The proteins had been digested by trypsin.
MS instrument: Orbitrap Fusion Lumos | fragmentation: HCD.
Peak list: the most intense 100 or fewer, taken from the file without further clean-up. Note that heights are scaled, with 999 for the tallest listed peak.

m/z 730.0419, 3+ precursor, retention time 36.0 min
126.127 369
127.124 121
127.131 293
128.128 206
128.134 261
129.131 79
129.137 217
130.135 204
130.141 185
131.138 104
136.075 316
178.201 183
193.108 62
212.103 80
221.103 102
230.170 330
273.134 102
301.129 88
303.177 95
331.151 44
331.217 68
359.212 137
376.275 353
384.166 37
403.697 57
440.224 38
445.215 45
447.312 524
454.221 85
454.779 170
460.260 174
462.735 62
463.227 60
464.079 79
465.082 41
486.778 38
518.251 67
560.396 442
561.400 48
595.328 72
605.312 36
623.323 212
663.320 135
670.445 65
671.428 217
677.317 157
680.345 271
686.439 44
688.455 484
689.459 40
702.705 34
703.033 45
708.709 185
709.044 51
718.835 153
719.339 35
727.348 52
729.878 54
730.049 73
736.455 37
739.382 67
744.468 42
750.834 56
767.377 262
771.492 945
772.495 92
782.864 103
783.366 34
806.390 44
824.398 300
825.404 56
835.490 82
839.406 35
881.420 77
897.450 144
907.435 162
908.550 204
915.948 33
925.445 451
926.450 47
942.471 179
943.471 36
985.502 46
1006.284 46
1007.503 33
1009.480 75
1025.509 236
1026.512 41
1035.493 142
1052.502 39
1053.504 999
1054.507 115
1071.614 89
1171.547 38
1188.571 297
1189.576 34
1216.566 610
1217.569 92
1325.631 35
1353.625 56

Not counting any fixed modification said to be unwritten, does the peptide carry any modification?
Yes, namely a TMT 6/10/11-plex tag on the N-terminus, oxidation on M11 and a TMT 6/10/11-plex tag on K15.

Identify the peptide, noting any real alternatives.
(tmt)-ETYGSGTQYHM(ox)QLAK(tmt)
Chance of being right: 99%

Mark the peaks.
b8 at 1053.504, y5-CH4SO at 771.492, b9 at 1216.566, y2 at 447.312, y4 at 688.455, b7 at 925.445, y3 at 560.396, reporter at 126.127, y1 at 376.275, cleaved tag at 230.170, imm(Y) at 136.075, b6 at 824.398, a9 at 1188.571, reporter at 127.131, b4 at 680.345, b5 at 767.377, reporter at 128.134, a8 at 1025.509, y4-NH3 at 671.428, reporter at 129.137, b3 at 623.323, reporter at 128.128, y6-CH4SO at 908.550, reporter at 130.135, prec-CH4SO^3 at 708.709, reporter at 130.141, b2 at 460.260, y6-CH4SO^2 at 454.779, b7-H2O at 907.435, b10^2 at 677.317, a7 at 897.450, b8-H2O at 1035.493, b1 at 359.212, reporter at 127.124, b8 iso1 at 1054.507, reporter at 131.138, internal YH-CO at 273.134, y5-CH4SO iso1 at 772.495, b9 iso1 at 1217.569, y7-CH4SO at 1071.614, internal YH at 301.129, y5 at 835.490, reporter at 129.131, a3 at 595.328, a1 at 331.217, a5 at 739.382, y4-H2O at 670.445, b6 iso1 at 825.404, b11^2 at 750.834, b10 at 1353.625, prec-CH4SO^3 iso1 at 709.044, y3 iso1 at 561.400, b7 iso1 at 926.450, b6-H2O at 806.390, a8 iso1 at 1026.512, y4 iso1 at 689.459, y6^2 at 486.778, b3-H2O at 605.312, a10 at 1325.631, a9 iso1 at 1189.576

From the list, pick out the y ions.
y1, y2, y3, y4, y5 and y6.

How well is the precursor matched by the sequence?
Compared with the calculated m/z (730.0418), the error amounts to +0.1 ppm.

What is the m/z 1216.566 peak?
Ion: b9. m/z: 1216.566. Corresponds to the first 9 residues (ETYGSGTQY), charge 1+.